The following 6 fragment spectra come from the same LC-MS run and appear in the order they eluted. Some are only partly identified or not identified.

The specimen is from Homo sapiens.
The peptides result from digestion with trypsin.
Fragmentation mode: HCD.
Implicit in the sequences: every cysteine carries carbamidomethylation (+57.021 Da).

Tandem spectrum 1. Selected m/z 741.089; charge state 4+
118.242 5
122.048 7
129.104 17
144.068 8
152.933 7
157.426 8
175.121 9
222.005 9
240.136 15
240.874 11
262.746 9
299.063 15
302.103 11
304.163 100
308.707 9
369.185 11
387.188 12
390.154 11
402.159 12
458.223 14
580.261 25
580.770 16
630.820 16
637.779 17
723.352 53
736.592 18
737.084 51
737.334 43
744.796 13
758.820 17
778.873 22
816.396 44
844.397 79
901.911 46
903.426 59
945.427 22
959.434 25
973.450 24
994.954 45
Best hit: KEEKEEAEADDGGQGEDKINEQIDER
Posterior probability: 90%
Next best: none in contention
Chemical formula: C118H189N35O54; Bonds covered: 10 of 25; Protein's organism: Homo sapiens
Annotation:
* 175.121 = y1
* 304.163 = y2
* 903.426 = y7
* 723.352 = y12 2+
* 901.911 = y16 2+
* 959.434 = y17 2+
* 994.954 = y18 2+
* 387.188 = b3
* 844.397 = b7
* 973.450 = b8
* 580.261 = b10 2+
* 637.779 = b11 2+
* 758.820 = b14 2+
* 144.068 = y2-NH3 2+
* 402.159 = y3-NH3
* 778.873 = y13-NH3 2+
* 240.136 = b2-H2O
* 369.185 = b3-H2O
* 736.592 = p-H2O 4+

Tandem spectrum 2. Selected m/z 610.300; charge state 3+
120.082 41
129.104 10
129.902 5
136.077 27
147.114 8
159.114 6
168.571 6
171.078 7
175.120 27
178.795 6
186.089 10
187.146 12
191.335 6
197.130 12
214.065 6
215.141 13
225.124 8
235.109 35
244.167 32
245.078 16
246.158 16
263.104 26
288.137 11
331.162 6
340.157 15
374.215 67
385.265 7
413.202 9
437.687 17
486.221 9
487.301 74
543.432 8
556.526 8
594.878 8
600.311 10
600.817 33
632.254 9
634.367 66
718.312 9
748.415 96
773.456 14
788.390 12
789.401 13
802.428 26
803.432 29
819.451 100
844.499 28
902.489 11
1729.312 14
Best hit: QLDEYSSSVANFLQAR isolated at M+1
Posterior probability: 80%
Next best: Q(deam)LDEYSSSVANFLQAR - 5%
A deamidated peptide is hard to tell from a heavier isotope of the unmodified one.
Protein's organism: Homo sapiens
Annotation, assuming the first:
* 175.120 = y1
* 246.158 = y2
* 374.215 = y3
* 487.301 = y4
* 634.367 = y5
* 748.415 = y6
* 819.451 = y7
* 486.221 = b4
* 802.428 = y7-NH3
* 225.124 = b2-NH3
* 632.254 = b5-NH3
* 718.312 = b6-H2O
* 186.089 = int AN
* 245.078 = int DE
* 120.082 = imm. F
* 136.077 = imm. Y
* 803.432 = y7-NH3 isotope

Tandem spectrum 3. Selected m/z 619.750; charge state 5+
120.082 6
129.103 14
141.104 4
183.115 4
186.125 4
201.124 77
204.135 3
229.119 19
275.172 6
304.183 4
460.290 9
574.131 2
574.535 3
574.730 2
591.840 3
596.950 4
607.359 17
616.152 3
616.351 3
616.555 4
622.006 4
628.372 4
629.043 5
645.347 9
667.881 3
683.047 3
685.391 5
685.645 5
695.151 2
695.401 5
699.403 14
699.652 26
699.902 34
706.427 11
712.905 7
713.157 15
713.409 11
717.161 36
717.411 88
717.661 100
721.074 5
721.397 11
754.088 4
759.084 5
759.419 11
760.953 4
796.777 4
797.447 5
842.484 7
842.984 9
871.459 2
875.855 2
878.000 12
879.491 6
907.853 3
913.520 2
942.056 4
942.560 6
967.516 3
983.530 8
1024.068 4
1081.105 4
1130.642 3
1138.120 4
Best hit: DLAGNEQRTLIKAYGIRFDIIVFGKAGK isolated at M+1
Posterior probability: 40%
Next best: DLAGN(deam)EQRTLIKAYGIRFDIIVFGKAGK - 30%; DLAGNEQ(deam)RTLIKAYGIRFDIIVFGKAGK - 20%
Protein's organism: Homo sapiens
Annotation, assuming the first:
* 204.135 = y2
* 275.172 = y3
* 460.290 = y5
* 607.359 = y6
* 304.183 = y6 2+
* 706.427 = y7
* 760.953 = y14 2+
* 842.484 = y15 2+
* 878.000 = y16 2+
* 942.056 = y17 2+
* 628.372 = y17 3+
* 229.119 = b2
* 1024.068 = b18 2+
* 683.047 = b18 3+
* 721.397 = b19 3+
* 1138.120 = b20 2+
* 759.084 = b20 3+
* 796.777 = b21 3+
* 129.103 = y1-H2O
* 186.125 = y2-H2O
* 201.124 = a2
* 616.152 = p-NH3 5+
* 120.082 = imm. F
* 616.351 = p-NH3 5+ isotope
* 616.555 = p-NH3 5+ 2nd isotope
* 759.419 = b20 3+ isotope
* 842.984 = y15 2+ isotope
* 942.560 = y17 2+ isotope

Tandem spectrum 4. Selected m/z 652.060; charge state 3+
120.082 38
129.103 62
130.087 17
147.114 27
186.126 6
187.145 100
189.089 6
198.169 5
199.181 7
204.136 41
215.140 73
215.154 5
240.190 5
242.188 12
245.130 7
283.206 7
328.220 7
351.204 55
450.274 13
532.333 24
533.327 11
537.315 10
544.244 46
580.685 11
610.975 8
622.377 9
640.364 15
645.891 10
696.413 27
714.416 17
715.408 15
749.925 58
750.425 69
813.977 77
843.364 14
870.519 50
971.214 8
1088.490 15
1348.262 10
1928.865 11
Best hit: TLIKAYGIRFDIIVFGK
Posterior probability: 99%
Next best: none in contention
Chemical formula: C95H152N22O22; Bonds covered: 9 of 16; Protein's organism: Homo sapiens
Annotation:
* 147.114 = y1
* 204.136 = y2
* 351.204 = y3
* 450.274 = y4
* 714.416 = y12 2+
* 749.925 = y13 2+
* 813.977 = y14 2+
* 870.519 = y15 2+
* 580.685 = y15 3+
* 215.140 = b2
* 696.413 = b12 2+
* 129.103 = y1-H2O
* 130.087 = y1-NH3
* 186.126 = y2-H2O
* 187.145 = a2
* 242.188 = int IK
* 120.082 = imm. F
* 750.425 = y13 2+ isotope

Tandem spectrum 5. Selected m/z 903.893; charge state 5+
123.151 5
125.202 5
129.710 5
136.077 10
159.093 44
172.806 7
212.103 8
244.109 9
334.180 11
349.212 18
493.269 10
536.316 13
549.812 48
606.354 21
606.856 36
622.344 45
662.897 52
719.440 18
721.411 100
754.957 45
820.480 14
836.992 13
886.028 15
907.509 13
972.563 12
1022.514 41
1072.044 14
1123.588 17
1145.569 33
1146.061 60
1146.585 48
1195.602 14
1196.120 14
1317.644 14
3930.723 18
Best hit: VGLM(ox)NRAVQLLILAYVIGWVFVWEKGYQETDSVVSSVTTK
Posterior probability: 90%
Next best: none in contention
Chemical formula: C209H328N50O59S; Bonds covered: 17 of 39; Protein's organism: Homo sapiens
Annotation:
* 349.212 = y3
* 622.344 = y6
* 721.411 = y7
* 820.480 = y8
* 907.509 = y9
* 1123.588 = y11
* 1022.514 = y18 2+
* 1072.044 = y19 2+
* 1145.569 = y20 2+
* 493.269 = b9 2+
* 549.812 = b10 2+
* 606.354 = b11 2+
* 662.897 = b12 2+
* 719.440 = b13 2+
* 754.957 = b14 2+
* 886.028 = b16 2+
* 972.563 = b25 3+
* 244.109 = int GW
* 334.180 = int AYV
* 136.077 = imm. Y
* 159.093 = imm. W
* 1146.061 = y20 2+ isotope

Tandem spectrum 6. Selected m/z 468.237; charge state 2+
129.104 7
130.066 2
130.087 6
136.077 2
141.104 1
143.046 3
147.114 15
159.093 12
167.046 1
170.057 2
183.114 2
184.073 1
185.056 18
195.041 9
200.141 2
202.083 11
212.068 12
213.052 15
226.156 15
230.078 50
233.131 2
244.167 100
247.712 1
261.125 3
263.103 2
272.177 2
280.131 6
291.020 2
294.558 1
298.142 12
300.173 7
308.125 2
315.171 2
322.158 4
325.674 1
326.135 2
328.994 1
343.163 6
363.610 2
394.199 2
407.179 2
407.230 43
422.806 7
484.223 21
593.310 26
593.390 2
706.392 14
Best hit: N(deam)NIWYPK
Posterior probability: 75%
Next best: NN(deam)IWYPK - 20%
Positional isomers that this scan does not fully resolve.
Protein's organism: Homo sapiens
Annotation, assuming the first:
* 147.114 = y1
* 244.167 = y2
* 407.230 = y3
* 593.310 = y4
* 706.392 = y5
* 230.078 = b2
* 343.163 = b3
* 129.104 = y1-H2O
* 130.087 = y1-NH3
* 226.156 = y2-H2O
* 212.068 = b2-H2O
* 213.052 = b2-NH3
* 326.135 = b3-NH3
* 202.083 = a2
* 315.171 = a3
* 233.131 = int YP-CO
* 261.125 = int YP
* 272.177 = int IW-CO
* 300.173 = int IW
* 136.077 = imm. Y
* 159.093 = imm. W